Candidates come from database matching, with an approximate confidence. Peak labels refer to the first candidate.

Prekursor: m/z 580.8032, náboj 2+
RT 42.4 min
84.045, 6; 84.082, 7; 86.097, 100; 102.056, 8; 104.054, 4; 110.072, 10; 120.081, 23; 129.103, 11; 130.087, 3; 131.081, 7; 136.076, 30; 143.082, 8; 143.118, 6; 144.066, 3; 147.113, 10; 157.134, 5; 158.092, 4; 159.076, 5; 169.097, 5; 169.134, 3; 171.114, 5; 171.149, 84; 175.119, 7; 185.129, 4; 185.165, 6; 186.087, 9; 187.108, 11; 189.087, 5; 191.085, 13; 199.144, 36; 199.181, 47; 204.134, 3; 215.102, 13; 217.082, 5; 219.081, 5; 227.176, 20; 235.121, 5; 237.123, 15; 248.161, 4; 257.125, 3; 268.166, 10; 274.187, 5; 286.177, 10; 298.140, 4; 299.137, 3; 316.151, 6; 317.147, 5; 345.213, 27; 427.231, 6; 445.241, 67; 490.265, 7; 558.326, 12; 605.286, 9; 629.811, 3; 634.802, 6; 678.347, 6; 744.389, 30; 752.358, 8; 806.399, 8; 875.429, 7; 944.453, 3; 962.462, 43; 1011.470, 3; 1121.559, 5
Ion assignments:
Imm-E-H2O	84.05
Imm-K-NH3	84.08
Imm-L/I	86.10
Imm-E	102.06
Imm-M	104.05
y1-H2O	129.10
y1-NH3	130.09
y1	147.11
a2	171.15
y2-NH3	187.11
SM-CO internal	191.09
b2	199.14
y2	204.13
SM internal	219.08
b3-H2O	268.17
b3	286.18
PGSG internal	299.14
y5-H2O	427.23
y5	445.24
y6	558.33
y8	744.39
y9	875.43
y10-H2O	944.45
y10	962.46
Top hit: VVSMGELPGSGK
Confidence: almost certain
Modifications: none
Formula: C49H85N13O17S
Bonds covered: 7 of 11
Organism: Paracoccus denitrificans
Neutral mass: 1159.592 Da
Order taken from the database: G5-E6, P8-S10

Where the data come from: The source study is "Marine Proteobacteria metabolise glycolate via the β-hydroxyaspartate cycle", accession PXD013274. Sample source (organism): Paracoccus denitrificans PD1222. Conditions of this sample: strain: PD1222; material: cells; time: mid-exponential phase; extract: SDS lysate, tryptic peptides (SP3). Digest: trypsin. Measurements were performed with Q Exactive as the instrument.